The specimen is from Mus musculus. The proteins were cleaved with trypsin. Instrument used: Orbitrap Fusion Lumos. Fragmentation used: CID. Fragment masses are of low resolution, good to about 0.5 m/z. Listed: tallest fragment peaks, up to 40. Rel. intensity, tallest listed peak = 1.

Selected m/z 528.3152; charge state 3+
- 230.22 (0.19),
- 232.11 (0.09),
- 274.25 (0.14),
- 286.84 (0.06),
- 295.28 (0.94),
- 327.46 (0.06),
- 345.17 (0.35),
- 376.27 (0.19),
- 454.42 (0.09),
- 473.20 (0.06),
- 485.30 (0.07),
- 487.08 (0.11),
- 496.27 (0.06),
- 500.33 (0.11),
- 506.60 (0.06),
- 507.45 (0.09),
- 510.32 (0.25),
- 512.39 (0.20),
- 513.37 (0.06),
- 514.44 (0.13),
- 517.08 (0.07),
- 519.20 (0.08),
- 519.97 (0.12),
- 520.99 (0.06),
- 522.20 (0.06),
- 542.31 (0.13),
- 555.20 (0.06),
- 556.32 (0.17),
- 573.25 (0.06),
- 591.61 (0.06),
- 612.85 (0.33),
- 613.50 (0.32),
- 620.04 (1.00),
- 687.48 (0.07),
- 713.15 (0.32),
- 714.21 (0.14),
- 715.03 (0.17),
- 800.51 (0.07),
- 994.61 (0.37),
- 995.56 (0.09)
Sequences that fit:
1) (+229.16)-DPNPIIDGRK(+229.16) | probable
Molecular formula: C64[13C]8H121N17[15N]2O20
Mass error: -0.4 ppm
Backbone bonds with an ion: 4 of 9
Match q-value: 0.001
Measured neutral mass: 1581.924 Da
Residues the ladder does not order: P2-N3, P4-D7, G8-R9
Explained peaks: y(1) 376.27 | y(3)++ 295.28 | y(9)++ 620.04 | b(1) 345.17 | b(3) 556.32 | b(7) 994.61 | y(4)-NH3 687.48 | y(5)-NH3 800.51 | y(7)++ or y(2)-H2O 514.44 | b(7) iso1 995.56